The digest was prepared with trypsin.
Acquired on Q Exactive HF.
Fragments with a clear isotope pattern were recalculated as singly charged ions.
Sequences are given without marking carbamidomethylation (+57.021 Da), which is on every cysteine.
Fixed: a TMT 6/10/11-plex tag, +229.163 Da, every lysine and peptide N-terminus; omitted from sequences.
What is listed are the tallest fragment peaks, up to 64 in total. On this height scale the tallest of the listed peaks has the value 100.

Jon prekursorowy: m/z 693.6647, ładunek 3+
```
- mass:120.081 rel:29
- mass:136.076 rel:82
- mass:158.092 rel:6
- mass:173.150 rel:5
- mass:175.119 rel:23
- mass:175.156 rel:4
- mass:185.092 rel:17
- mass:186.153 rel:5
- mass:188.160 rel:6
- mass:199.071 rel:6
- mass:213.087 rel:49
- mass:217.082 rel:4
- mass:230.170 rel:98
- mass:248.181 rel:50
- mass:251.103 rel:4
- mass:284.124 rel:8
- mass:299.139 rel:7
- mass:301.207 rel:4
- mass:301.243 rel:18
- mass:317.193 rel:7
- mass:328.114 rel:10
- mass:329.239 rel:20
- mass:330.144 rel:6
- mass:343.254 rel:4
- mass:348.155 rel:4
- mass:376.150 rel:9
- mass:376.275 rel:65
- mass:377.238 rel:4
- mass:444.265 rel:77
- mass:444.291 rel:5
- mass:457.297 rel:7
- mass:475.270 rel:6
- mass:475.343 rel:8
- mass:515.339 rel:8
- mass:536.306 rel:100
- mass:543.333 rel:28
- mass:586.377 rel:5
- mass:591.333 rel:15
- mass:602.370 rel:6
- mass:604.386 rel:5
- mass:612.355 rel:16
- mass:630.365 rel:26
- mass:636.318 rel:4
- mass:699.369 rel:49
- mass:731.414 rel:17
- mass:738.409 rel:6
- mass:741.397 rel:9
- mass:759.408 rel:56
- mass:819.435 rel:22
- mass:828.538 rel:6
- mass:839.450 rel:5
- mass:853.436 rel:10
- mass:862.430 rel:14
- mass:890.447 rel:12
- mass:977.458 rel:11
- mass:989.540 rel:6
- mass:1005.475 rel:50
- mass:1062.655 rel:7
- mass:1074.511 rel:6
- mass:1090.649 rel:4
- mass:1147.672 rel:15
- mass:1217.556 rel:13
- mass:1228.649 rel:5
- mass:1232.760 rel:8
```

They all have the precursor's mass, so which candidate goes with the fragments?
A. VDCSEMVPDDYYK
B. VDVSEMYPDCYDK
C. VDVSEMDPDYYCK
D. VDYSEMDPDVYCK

Choose C, VDVSEMDPDYYCK. Count the b and y ions that match: 3 for A, 7 for B, 14 for C and 5 for D.

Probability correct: 0.99
Fragment annotation: y1 = 376.275 | y2 = 536.306 | y3 = 699.369 | y4 = 862.430 | y5 = 977.458 | y6 = 1074.511 | b1 = 329.239 | b2 = 444.265 | b3 = 543.333 | b4 = 630.365 | b5 = 759.408 | b6 = 890.447 | b7 = 1005.475 | b9 = 1217.556 | b4-H2O = 612.355 | b5-H2O = 741.397 | a1 = 301.243 | a3 = 515.339 | a4 = 602.370 | a5 = 731.414 | int. DP-CO = 185.092 | int. SE-H2O = 199.071 | int. DP = 213.087 | int. SE = 217.082 | int. DPD = 328.114 | int. PDY = 376.150 | imm Y = 136.076 | tag ion = 230.170